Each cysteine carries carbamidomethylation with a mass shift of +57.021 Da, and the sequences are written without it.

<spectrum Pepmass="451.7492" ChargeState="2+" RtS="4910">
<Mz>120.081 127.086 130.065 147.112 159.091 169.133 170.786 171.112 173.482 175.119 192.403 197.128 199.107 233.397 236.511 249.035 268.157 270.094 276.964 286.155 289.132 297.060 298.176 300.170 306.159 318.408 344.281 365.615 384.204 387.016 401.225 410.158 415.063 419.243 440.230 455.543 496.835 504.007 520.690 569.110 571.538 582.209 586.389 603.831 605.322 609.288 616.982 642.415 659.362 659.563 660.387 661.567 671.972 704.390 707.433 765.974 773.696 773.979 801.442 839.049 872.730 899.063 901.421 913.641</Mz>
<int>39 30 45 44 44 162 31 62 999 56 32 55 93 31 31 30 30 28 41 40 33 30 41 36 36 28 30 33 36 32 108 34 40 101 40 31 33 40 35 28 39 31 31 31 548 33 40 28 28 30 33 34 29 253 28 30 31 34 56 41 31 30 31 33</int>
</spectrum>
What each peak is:
mz,ion
175.12,y1
306.16,y2
419.24,y3
605.32,y4
704.39,y5
801.44,y6
401.23,y6(2+)
199.11,b2
298.18,b3
289.13,y2-17
171.11,a2
159.09,immonium W
Leading candidate: TPVWLMR
Confidence: 0.99
Precursor error: -0.6 ppm | Intensity explained: 33% | Bond coverage: 6 of 6 | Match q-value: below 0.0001 | Protein match: Uroporphyrinogen decarboxylase (CHLRE_02g073700v5, A8I9S9) | Position in protein: 56-62 | Organism: Chlamydomonas reinhardtii | Precursor neutral mass: 901.484 Da | Order not fixed by the main ion series: none

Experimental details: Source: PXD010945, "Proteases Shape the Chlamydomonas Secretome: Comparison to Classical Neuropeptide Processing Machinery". Sample species: Chlamydomonas reinhardtii. Peptides were generated by digestion with trypsin. These are HCD spectra acquired on Orbitrap Fusion.